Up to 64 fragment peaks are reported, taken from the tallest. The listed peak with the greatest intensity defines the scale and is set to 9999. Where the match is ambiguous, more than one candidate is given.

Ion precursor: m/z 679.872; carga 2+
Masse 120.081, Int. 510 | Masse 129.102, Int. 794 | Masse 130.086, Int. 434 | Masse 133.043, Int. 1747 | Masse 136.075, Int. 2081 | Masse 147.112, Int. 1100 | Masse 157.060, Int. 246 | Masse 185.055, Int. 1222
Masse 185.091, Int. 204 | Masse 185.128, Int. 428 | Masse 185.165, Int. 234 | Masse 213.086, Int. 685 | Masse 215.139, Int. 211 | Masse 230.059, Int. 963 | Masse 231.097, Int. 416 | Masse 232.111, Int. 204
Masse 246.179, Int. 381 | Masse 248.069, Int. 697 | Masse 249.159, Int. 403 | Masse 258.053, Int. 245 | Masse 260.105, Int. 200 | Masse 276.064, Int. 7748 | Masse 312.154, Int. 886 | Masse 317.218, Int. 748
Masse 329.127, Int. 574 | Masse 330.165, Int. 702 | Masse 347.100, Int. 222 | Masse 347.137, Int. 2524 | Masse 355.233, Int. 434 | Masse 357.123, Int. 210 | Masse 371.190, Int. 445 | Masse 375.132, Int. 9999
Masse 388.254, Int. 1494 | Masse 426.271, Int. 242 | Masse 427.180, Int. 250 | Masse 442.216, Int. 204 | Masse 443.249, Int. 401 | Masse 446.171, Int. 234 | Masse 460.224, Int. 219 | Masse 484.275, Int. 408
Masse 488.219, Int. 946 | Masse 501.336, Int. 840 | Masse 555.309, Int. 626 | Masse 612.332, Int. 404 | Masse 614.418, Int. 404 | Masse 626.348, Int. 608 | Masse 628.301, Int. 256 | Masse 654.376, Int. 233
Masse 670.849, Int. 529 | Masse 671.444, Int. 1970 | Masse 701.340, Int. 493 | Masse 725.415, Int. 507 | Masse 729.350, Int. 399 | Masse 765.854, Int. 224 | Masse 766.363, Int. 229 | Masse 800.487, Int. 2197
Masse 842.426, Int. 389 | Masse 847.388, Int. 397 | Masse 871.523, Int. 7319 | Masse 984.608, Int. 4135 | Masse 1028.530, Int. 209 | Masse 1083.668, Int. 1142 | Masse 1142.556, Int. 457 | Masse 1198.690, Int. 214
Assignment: C[+57.0215]DVIAEGIIAAVK - 0.99
Formula: C59H103N15O19S
Calculated mass: 1357.7275 Da
Explained intensity: 73%
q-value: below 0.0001
Source protein: Succinate--CoA ligase [ADP-forming] subunit beta, mitochondrial (NEZAVI_LOCUS10557, A0A9P0HGM9)
Location: 370-382
Stretches of unproven order: none
Fragment assignments:
m/z 129.102: y(1)-18
m/z 130.086: y(1)-17
m/z 133.043: a(1)
m/z 147.112: y(1)
m/z 185.128: int. IA
m/z 246.179: y(2)
m/z 248.069: a(2)
m/z 258.053: b(2)-18
m/z 276.064: b(2)
m/z 317.218: y(3)
m/z 347.137: a(3)
m/z 355.233: int. GIIA
m/z 357.123: b(3)-18
m/z 371.190: int. IAEG
m/z 375.132: b(3)
m/z 388.254: y(4)
m/z 460.224: a(4)
m/z 488.219: b(4)
m/z 501.336: y(5)
m/z 614.418: y(6)
m/z 671.444: y(7)
m/z 800.487: y(8)
m/z 871.523: y(9)
m/z 984.608: y(10)
m/z 1083.668: y(11)
m/z 1198.690: y(12)

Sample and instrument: The sample was taken from Nezara viridula. Sample conditions: material: salivary glands; sex and stage: mature female; extract: soluble protein extract, trypsin digest. The enzyme used for digestion was trypsin. Which instrument? Q Exactive Plus.